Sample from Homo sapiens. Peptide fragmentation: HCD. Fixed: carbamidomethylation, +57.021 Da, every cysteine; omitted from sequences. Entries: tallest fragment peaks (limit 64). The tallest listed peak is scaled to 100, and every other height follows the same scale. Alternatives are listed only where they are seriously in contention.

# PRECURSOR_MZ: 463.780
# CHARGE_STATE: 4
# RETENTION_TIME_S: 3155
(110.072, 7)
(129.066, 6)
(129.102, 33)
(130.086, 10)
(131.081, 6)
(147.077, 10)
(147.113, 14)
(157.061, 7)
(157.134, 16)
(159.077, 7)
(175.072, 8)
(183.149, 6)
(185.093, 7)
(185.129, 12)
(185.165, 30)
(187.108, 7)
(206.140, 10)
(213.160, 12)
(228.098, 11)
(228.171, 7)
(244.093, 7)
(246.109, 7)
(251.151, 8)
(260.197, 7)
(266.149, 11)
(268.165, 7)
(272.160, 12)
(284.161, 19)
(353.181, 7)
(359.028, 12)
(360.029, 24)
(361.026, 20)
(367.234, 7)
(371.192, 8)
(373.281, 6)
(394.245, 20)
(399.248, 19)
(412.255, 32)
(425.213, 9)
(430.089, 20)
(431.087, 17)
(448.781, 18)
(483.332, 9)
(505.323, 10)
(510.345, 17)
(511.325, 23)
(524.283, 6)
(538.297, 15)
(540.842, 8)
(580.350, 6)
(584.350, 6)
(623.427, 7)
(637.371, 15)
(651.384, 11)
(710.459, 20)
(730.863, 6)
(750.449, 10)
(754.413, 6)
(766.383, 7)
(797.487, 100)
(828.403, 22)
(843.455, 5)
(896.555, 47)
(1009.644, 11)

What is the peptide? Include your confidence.
KVPSVSSSALVSSLHLLK
How sure: 90%

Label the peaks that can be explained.
immonium H: 110.072
y1-H2O: 129.102
y1-NH3: 130.086
internal-SA-CO: 131.081
internal-SS-CO: 147.077
y1: 147.113
internal-SS-H2O: 157.061
internal-AL-CO: 157.134
internal-SA: 159.077
internal-SS: 175.072
internal-PS: 185.093
internal-AL: 185.129
internal-LV-CO: 185.165
internal-SV: 187.108
internal-LV: 213.160
internal-SSA-H2O: 228.098
b2: 228.171
internal-SSA: 246.109
internal-LH: 251.151
y2: 260.197
internal-VPS-H2O: 266.149
internal-SAL: 272.160
internal-VPS: 284.161
internal-PSVS: 371.192
y3: 373.281
b4-H2O: 394.245
y7++: 399.248
b4: 412.255
internal-SSLH: 425.213
y8++: 448.781
a5: 483.332
y9++: 505.323
y4: 510.345
b5: 511.325
y10++: 540.842
b6-H2O: 580.350
y5: 623.427
y6: 710.459
b8-H2O: 754.413
y7: 797.487
b9: 843.455
y8: 896.555
y9: 1009.644

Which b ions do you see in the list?
b2, b4, b5 and b9.

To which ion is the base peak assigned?
What appears at m/z 797.487 is y7, namely the last 7 residues (SSLHLLK), charge 1+.